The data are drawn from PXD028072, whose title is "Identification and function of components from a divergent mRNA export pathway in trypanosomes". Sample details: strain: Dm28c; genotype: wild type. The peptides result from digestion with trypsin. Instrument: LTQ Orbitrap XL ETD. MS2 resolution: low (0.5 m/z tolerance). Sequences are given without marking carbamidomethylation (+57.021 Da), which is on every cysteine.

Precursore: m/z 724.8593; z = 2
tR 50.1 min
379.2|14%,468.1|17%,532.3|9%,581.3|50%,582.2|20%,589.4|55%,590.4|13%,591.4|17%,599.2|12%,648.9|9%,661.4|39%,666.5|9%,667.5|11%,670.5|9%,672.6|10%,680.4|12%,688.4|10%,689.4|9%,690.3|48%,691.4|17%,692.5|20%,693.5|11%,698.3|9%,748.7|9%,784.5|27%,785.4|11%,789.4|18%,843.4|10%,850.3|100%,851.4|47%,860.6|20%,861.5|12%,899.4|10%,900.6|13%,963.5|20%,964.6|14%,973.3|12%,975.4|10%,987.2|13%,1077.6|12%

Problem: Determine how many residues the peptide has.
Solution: Number of residues: 12.

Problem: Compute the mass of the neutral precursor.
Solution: By the relation M = (m/z − 1.00728) × 2, M is 1447.704 Da.

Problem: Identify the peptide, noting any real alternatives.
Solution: ELENLCTPIMTK
Certainty: 99%
Other candidates: none found

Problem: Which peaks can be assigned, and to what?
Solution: {"379.2": "y3", "468.1": "b4-H2O", "581.3": "b5-H2O", "589.4": "y5", "590.4": "y5+i", "599.2": "b5", "690.3": "y6", "691.4": "y6+i", "843.4": "b7-NH3", "850.3": "y7", "851.4": "y7+i", "963.5": "y8", "964.6": "y8+i", "1077.6": "y9"}

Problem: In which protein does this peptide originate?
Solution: Heat shock protein 70 (Hsp70) (ECC02_013261, A0A7J6XI80), residues 601 to 612; number of other genes with the same peptide: 50.

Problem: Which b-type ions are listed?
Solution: b5.

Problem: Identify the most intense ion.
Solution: You are looking at y7 at m/z 850.3, which corresponds to the last 7 residues (CTPIMTK), charge 1+.

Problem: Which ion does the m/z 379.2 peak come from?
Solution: At m/z 379.2: y3, corresponding to the last 3 residues (MTK), charge 1+.